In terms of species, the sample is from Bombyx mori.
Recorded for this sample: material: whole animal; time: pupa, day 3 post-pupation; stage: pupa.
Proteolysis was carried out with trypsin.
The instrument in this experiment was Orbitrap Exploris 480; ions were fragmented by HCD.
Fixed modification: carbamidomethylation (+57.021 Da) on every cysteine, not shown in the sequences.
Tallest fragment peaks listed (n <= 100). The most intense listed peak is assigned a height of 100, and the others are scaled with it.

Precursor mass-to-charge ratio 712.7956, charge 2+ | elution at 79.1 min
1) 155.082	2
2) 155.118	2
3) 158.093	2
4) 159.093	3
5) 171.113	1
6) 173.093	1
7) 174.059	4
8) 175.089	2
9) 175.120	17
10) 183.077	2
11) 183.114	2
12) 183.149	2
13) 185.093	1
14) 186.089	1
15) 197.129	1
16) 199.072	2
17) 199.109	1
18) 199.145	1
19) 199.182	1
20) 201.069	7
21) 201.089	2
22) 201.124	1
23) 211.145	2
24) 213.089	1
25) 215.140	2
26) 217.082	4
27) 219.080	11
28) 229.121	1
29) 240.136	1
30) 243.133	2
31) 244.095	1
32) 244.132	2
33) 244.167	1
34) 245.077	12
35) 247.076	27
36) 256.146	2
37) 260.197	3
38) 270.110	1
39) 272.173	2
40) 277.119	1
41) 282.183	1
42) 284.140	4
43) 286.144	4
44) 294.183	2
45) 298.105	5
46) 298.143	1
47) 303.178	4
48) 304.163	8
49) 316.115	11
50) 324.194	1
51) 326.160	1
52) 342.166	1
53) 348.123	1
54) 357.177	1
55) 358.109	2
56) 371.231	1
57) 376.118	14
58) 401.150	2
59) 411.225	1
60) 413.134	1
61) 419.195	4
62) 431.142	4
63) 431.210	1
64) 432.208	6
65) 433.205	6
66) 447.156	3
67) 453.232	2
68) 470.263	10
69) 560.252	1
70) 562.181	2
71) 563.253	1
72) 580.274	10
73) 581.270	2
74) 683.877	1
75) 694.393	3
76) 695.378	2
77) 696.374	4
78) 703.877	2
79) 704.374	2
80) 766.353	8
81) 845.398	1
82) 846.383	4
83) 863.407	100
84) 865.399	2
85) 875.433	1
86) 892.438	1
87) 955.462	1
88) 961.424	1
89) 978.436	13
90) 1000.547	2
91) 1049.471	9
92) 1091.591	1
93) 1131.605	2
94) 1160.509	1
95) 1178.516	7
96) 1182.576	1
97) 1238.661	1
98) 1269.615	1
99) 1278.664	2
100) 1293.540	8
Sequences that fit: {"MDEADPWFEER": "very high"}
Modifications: none
Formula: C62H85N15O22S
Theoretical neutral mass: 1423.5714 Da
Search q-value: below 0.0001
Protein match: PX domain-containing protein (A0A8R2C8T5)
Residues: 248-258
Organism: Bombyx mori
Order not shown by the fragments: none
Fragment ions:
ion	m/z
y1-NH3+	158.093
Imm-W	159.093
EA-CO internal	173.093
y1+	175.120
EA-H2O internal	183.077
DP-CO internal	185.093
EA internal	201.089
DP internal	213.089
DE-CO internal	217.082
a2+	219.080
DE internal	245.077
b2+	247.076
PW-CO internal	256.146
FE internal	277.119
PW internal	284.140
DEA-H2O internal	298.105
y2+	304.163
DEA internal	316.115
a3+	348.123
b3-H2O+	358.109
b3+	376.118
DEAD internal	431.142
PWF internal	431.210
y6++	432.208
y3+	433.205
b4+	447.156
PWFE internal	560.252
b5+	562.181
y4-NH3+	563.253
y4+	580.274
y5+	766.353
y6-H2O+	845.398
y6-NH3+	846.383
y6+	863.407
y7+	978.436
y8+	1049.471
y9-H2O+	1160.509
y9+	1178.516
y10+	1293.540